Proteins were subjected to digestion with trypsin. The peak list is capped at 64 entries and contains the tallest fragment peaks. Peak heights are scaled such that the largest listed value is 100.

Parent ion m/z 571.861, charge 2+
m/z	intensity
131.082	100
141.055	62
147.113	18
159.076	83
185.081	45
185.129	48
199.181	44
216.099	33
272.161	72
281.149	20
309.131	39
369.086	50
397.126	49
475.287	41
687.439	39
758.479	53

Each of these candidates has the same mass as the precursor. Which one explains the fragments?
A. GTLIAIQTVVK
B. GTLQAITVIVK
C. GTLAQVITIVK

A, i.e. GTLIAIQTVVK. Matches among the b and y ions: 5 for A, 3 for B and 3 for C.

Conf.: high
Fragment ions:
| m/z | ion |
|---|---|
| 131.082 | a2+ |
| 147.113 | y1+ |
| 159.076 | b2+ |
| 185.129 | internal-IA |
| 272.161 | b3+ |
| 687.439 | y6+ |
| 758.479 | y7+ |